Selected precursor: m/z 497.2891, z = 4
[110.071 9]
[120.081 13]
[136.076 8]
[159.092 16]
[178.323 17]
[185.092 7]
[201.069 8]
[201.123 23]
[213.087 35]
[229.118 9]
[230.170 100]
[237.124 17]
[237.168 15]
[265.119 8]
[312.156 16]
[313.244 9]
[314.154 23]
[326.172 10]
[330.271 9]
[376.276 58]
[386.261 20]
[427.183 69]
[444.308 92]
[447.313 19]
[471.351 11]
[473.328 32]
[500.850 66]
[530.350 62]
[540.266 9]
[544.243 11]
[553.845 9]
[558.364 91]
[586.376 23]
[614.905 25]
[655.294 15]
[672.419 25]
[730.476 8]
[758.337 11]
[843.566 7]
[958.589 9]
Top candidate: MSLPDVDLDLK[+229.1629]GPK[+229.1629] (99%)
Molecular formula: C83[13C]8H154N18[15N]2O26S
Matched intensity: 82%
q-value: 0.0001
Protein: Neuroblast differentiation-associated protein AHNAK (AHNAK, Q09666)
Position in protein: 1067-1080
Protein's organism: Homo sapiens
Neutral mass: 1985.127 Da
Order not fixed by the main ion series: M1-D5
Fragment matches: {"cleaved tag": 230.170, "y4²⁺": 444.308, "y6²⁺": 558.364, "int PDVD": 427.183, "y5²⁺": 500.850, "y3": 530.350, "y1": 376.276, "int PD": 213.087, "y2": 473.328, "y7²⁺": 614.905, "y8²⁺": 672.419, "b3-H2O": 314.154, "int SL": 201.123, "int DLK[+229.1629]": 586.376, "int PDV": 312.156, "y2²⁺": 237.168, "int PDVDLD": 655.294, "b5": 544.243, "b7": 758.337, "int LK[+229.1629]": 471.351, "int LPD": 326.172, "int PDVDL": 540.266, "int DL": 229.118, "b2-H2O": 201.069, "int PD-CO": 185.092}

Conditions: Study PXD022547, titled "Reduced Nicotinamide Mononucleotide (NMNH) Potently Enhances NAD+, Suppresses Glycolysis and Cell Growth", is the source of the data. Sample organism: Homo sapiens. Recorded for this sample: material: cultured cells. The enzyme used for digestion was trypsin. The spectra come from Orbitrap Fusion Lumos, and fragmentation was by HCD.